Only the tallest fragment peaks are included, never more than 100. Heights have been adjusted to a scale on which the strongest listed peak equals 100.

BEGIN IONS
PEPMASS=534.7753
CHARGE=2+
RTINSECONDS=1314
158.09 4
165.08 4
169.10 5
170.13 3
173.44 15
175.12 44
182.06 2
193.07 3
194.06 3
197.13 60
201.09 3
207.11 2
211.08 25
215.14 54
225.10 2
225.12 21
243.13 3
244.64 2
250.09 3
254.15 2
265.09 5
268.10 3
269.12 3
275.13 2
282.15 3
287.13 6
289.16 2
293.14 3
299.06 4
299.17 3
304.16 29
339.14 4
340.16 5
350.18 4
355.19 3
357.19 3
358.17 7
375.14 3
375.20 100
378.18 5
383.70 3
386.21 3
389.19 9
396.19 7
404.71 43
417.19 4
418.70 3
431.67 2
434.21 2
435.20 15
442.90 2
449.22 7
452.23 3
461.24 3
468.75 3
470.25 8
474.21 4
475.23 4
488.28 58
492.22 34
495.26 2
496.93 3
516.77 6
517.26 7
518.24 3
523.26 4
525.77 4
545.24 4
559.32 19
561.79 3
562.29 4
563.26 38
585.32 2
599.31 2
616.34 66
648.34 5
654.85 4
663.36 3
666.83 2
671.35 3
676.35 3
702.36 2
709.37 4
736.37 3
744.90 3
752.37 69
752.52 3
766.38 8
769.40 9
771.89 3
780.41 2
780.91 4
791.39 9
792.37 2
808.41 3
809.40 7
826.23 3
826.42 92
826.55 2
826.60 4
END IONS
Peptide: EIGH[Oxidation]GALAER
Confidence in the match: 90%
Runners-up: none found
Explained intensity: 72%; Observed mass: 1067.536 Da; Residues the ladder does not order: none
Peak annotations: 158.09 = y1-NH3, 175.12 = y1, 201.09 = internal AE, 211.08 = internal GH[Oxidation], 215.14 = a2, 225.12 = b2-H2O, 243.13 = b2, 268.10 = internal GH[Oxidation]G, 282.15 = b3-H2O, 287.13 = y2-NH3, 304.16 = y2, 339.14 = internal GH[Oxidation]GA, 357.19 = y3-H2O, 358.17 = y3-NH3, 375.20 = y3, 404.71 = y8-H2O 2+, 435.20 = b4-H2O, 461.24 = y9-H2O 2+, 470.25 = y9 2+, 488.28 = y4, 492.22 = b5-H2O, 525.77 = prec-H2O 2+, 559.32 = y5, 563.26 = b6-H2O, 599.31 = y6-NH3, 616.34 = y6, 676.35 = b7-H2O, 752.37 = y7-NH3, 769.40 = y7, 808.41 = y8-H2O, 809.40 = y8-NH3, 826.42 = y8

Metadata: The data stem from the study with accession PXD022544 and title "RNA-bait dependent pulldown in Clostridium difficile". Taxonomy: Clostridioides difficile 630. Sample conditions: strain: 630; material: cell lysate; extract: RNA-bait pull-down eluate (streptavidin beads). Cleavage enzyme: trypsin. Run on Orbitrap Fusion, fragmented with HCD.